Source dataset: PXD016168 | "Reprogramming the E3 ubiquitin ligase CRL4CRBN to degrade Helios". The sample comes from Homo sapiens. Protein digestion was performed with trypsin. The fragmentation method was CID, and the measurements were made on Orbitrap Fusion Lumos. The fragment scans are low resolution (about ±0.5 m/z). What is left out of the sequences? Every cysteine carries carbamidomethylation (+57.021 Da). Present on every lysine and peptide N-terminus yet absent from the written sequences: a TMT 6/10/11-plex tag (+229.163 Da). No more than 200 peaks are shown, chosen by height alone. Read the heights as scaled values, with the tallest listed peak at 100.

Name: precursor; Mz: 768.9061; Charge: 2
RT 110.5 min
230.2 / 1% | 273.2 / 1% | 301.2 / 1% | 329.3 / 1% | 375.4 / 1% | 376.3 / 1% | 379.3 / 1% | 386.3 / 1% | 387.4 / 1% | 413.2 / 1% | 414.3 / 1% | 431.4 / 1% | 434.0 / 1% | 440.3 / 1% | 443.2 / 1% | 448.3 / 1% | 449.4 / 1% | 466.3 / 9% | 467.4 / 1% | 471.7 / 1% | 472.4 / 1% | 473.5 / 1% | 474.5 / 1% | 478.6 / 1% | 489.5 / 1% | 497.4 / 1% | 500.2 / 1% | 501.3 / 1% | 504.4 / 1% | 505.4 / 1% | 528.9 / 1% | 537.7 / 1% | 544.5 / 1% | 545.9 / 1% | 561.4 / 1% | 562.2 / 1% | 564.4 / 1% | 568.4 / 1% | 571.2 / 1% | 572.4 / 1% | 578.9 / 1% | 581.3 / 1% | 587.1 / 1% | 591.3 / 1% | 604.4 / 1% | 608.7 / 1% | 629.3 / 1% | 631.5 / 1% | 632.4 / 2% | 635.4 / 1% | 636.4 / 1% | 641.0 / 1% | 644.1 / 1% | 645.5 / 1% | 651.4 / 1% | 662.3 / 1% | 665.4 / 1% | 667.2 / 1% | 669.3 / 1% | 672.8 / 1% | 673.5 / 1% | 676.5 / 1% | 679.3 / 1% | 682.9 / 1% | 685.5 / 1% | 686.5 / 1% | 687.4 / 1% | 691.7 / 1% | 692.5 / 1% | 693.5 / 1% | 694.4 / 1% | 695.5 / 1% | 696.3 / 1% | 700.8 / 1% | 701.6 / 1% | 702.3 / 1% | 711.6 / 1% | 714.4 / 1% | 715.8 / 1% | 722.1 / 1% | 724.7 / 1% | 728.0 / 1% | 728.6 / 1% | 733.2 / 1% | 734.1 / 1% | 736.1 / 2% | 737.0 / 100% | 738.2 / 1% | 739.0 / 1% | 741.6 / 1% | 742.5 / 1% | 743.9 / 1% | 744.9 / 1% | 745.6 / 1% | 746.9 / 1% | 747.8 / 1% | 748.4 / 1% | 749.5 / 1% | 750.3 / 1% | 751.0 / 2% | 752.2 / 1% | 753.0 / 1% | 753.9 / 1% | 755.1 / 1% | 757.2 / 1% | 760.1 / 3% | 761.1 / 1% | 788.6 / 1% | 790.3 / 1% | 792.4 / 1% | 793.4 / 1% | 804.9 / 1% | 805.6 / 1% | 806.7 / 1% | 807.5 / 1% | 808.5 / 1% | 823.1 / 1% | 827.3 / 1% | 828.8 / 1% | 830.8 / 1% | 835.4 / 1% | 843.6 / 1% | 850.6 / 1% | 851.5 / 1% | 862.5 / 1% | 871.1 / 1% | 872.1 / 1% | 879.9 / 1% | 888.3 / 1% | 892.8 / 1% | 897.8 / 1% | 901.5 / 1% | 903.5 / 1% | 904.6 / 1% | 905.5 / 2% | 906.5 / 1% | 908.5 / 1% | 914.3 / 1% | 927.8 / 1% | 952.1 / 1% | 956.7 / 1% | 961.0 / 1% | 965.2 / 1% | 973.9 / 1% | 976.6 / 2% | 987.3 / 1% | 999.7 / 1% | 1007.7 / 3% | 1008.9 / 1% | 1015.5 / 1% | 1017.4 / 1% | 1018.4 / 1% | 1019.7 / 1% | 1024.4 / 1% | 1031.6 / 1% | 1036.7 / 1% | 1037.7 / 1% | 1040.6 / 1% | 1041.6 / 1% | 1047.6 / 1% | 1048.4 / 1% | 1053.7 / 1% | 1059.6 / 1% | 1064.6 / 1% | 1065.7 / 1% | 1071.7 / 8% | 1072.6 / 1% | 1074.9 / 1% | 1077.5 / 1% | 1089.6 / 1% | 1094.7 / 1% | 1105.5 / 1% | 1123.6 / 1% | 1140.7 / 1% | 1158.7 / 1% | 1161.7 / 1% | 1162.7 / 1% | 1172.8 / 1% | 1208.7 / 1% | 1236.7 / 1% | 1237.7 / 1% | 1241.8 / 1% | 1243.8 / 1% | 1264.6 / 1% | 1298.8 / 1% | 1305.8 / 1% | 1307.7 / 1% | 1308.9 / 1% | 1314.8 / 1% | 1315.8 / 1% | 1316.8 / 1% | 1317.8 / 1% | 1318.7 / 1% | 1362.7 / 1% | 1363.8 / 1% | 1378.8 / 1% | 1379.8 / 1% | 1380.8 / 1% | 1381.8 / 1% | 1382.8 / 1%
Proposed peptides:
1. ALM(+15.99)APNLDSFGR, probability 0.90
Theoretical neutral mass: 1535.7969 Da
Explained intensity: 11%
Taxon: Homo sapiens
Residues the ladder does not order: A1-A4, P5-D8, S9-R12
Fragment assignments: 466.3 -> y4, 905.5 -> y8, 1071.7 -> b8, 760.1 -> prec-18(2+), 467.4 -> y4 isotope, 906.5 -> y8 isotope, 1072.6 -> b8 isotope